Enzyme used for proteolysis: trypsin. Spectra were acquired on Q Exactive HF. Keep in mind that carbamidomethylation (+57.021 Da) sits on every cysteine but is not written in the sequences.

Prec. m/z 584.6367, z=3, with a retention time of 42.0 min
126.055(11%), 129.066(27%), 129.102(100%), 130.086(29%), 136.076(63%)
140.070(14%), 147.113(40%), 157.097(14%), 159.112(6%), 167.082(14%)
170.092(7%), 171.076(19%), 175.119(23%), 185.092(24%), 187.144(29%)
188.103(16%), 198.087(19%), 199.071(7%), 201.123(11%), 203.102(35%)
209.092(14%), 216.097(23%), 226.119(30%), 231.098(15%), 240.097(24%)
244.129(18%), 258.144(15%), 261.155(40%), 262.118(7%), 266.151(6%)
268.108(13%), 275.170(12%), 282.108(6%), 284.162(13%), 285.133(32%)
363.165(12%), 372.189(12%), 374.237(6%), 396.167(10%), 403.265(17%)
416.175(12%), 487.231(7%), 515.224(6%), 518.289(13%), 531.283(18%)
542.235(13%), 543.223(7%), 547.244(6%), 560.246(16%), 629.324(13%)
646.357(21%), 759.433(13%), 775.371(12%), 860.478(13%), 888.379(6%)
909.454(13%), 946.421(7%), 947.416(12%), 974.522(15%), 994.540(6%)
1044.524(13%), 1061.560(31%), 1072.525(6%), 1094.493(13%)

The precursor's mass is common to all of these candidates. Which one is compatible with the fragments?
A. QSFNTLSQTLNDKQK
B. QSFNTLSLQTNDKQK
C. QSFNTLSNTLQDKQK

Option C.

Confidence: secure
Fragment assignments: 147.113 y1, 275.170 y2, 403.265 y3, 518.289 y4, 646.357 y5, 759.433 y6, 860.478 y7, 974.522 y8, 1061.560 y9, 531.283 y9++, 216.097 b2, 363.165 b3, 129.102 y1-H2O, 130.086 y1-NH3, 258.144 y2-NH3, 629.324 y5-NH3, 1044.524 y9-NH3, 198.087 b2-H2O, 199.071 b2-NH3, 560.246 b5-H2O, 188.103 a2, 372.189 int(QDK)